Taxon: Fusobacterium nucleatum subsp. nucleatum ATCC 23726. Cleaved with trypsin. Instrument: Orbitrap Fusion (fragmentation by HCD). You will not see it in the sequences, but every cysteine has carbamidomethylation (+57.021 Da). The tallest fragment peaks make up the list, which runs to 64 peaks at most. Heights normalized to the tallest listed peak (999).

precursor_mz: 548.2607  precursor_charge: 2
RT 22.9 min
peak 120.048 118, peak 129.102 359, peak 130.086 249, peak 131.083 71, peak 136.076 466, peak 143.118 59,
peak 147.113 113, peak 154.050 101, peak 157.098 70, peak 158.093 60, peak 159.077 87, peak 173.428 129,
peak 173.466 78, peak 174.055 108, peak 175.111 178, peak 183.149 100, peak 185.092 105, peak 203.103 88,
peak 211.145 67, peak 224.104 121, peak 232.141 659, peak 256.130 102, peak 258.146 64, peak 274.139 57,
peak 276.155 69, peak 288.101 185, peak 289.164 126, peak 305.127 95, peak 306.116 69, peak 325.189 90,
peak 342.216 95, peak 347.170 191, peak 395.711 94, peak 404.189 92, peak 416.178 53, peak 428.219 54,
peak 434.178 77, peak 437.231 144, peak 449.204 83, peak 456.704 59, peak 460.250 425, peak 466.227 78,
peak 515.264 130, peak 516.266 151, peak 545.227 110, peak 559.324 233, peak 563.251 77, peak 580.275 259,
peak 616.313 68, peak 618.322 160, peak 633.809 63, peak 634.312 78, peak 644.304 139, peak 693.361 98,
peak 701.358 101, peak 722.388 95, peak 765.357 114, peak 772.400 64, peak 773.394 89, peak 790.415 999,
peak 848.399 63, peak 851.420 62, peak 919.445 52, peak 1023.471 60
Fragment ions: 129.102: y1-H2O, 130.086: y1-NH3, 131.083: a2, 147.113: y1, 159.077: b2, 258.146: y2-H2O, 276.155: y2, 288.101: b3-H2O, 306.116: b3, 325.189: int PIN, 395.711: y6 2+, 449.204: y3-NH3, 466.227: y3, 515.264: int PINW[Trp->Kynurenin], 516.266: prec-CH4SO 2+, 563.251: y4-NH3, 580.275: y4, 644.304: int PINW[Trp->Kynurenin]E, 693.361: y5, 772.400: y6-H2O, 773.394: y6-NH3, 790.415: y6, 919.445: y7-H2O
ID: ASM[Oxidation]PINW[Trp->Kynurenin]EK
Probability correct: 0.90
Modified residues: oxidation on M3 and oxidation to kynurenine on W7; Elemental formula: C47H74N12O16S; Mass error: +0.2 ppm; Share of listed intensity explained: 41%; Cleavages seen: 7 of 8; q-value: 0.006; Precursor neutral mass: 1094.507 Da; Order not shown by the fragments: A1-S2